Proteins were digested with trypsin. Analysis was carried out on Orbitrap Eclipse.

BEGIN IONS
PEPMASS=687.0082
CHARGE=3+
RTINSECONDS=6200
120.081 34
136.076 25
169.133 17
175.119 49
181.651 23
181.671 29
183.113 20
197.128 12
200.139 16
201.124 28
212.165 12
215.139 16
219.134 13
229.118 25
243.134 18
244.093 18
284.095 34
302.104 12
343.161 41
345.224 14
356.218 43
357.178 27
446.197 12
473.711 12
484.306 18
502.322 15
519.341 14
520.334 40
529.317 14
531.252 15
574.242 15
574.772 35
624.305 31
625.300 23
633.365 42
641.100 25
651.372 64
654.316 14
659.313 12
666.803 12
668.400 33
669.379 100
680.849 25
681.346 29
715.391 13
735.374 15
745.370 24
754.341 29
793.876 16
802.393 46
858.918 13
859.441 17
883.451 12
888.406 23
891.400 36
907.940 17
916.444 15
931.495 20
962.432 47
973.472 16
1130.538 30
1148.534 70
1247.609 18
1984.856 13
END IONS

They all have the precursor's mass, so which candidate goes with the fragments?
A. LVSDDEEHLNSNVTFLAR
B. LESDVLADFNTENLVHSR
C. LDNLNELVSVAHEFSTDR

C, that is, LDNLNELVSVAHEFSTDR.

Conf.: near certain
Fragment matches:
- 1148.53: y10+
- 175.12: y1+
- 962.43: y8+
- 802.39: y14++
- 343.16: b3+
- 891.40: y7+
- 574.77: y10++
- 120.08: F immonium
- 624.31: y11++
- 1130.54: y10-H2O+
- 681.35: prec-NH3+++
- 754.34: y6+
- 201.12: a2+
- 357.18: internal-LNE
- 229.12: b2+
- 680.85: y12++
- 745.37: y13++
- 625.30: y5+
- 1247.61: y11+
- 243.13: internal-EL
- 244.09: internal-NE
- 973.47: y17++
- 215.14: internal-EL-CO
- 793.88: y14-NH3++
- 531.25: y9++
- 858.92: y15++
- 446.20: y7++